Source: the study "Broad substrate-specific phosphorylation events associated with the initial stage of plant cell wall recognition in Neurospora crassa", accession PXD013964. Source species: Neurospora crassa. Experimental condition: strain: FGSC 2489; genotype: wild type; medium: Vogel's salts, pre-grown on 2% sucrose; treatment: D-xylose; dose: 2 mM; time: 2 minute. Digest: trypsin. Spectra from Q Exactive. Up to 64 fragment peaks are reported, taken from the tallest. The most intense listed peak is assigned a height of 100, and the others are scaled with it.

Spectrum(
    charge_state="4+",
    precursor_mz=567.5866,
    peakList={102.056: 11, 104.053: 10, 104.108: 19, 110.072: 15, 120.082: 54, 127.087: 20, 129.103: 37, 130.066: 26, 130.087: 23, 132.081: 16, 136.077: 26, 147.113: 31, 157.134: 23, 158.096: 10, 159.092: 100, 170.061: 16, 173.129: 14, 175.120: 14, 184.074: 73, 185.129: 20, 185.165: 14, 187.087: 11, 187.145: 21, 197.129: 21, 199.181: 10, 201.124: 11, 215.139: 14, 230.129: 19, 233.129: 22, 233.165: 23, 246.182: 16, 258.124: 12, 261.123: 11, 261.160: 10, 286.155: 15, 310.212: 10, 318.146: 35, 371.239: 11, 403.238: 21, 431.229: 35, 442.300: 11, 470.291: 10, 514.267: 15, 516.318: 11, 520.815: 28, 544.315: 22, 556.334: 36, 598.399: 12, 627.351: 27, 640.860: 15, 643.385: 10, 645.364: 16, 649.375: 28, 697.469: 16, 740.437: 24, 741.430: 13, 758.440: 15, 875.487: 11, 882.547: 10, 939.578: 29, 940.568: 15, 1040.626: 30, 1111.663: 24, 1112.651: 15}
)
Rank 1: ITLPYGLLVWATGNAVRPVVK (secure)
Calculated mass: 2266.3202 Da
Backbone bonds with an ion: 14 of 20
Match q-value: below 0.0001
Ions assigned: 159.092 imm W, 129.103 y1-H2O, 556.334 y11²⁺, 318.146 internal PYG, 431.229 internal LPYG, 147.113 y1, 1040.626 y10, 939.578 y9, 649.375 y12²⁺, 520.815 y10²⁺, 627.351 b6-H2O, 136.077 imm Y, 740.437 b7-H2O, 1111.663 y11, 233.165 y6³⁺, 130.087 y1-NH3, 233.129 internal PY-CO, 544.315 internal PYGLL, 197.129 b2-H2O, 187.145 a2, 230.129 internal WA-CO, 246.182 y2, 697.469 y6, 645.364 b6, 640.860 y12-NH3²⁺, 758.440 b7, 286.155 internal VW, 173.129 y3²⁺, 215.139 b2, 598.399 y5, 258.124 internal WA, 261.123 internal PY, 442.300 y4, 470.291 y9²⁺, 310.212 b3-H2O, 643.385 internal PYGLLV, 882.547 y8